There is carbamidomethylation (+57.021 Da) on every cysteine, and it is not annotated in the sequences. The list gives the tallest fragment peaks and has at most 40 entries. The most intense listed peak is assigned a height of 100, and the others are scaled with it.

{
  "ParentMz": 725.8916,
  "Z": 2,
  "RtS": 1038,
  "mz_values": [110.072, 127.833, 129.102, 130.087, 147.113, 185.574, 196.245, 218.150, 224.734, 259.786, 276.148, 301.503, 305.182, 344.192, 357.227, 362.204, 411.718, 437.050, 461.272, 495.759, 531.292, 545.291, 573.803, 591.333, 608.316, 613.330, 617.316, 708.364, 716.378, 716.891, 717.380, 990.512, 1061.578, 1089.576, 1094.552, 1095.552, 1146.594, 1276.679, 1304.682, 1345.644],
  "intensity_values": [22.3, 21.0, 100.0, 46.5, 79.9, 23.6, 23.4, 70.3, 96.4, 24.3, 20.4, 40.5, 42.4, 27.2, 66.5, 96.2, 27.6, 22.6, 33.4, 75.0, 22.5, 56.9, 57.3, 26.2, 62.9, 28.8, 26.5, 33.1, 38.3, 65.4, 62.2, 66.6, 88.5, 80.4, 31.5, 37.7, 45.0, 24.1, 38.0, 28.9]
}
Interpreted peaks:
ion	m/z
y1	147.113
y2	218.150
y3	305.182
y4	362.204
y5	461.272
y12	1094.552
b3	357.227
b5	591.333
b8(2+)	411.718
b10	990.512
b10(2+)	495.759
b11	1089.576
b11(2+)	545.291
b12	1146.594
b12(2+)	573.803
b13(2+)	617.316
b14	1304.682
y1-H2O	129.102
y1-NH3	130.087
y4-H2O	344.192
b13-H2O(2+)	608.316
a11	1061.578
a14	1276.679
parent-H2O(2+)	716.891
parent-NH3(2+)	717.380
immonium H	110.072
y12 13C	1095.552
Hits:
1. ISRPHGSSPAVGSAK, very high
Mods: none
Precursor error: -0.1 ppm
Matched intensity: 77%
Bonds covered: 8 of 14
Precursor neutral mass: 1449.769 Da
Order taken from the database: I1-R3, P4-H5, G6-S8, P9-A10

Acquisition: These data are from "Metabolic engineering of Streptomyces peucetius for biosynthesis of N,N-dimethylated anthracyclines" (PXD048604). The material is from Streptomyces peucetius subsp. caesius. Digestion: trypsin. Acquired on Q Exactive HF with HCD.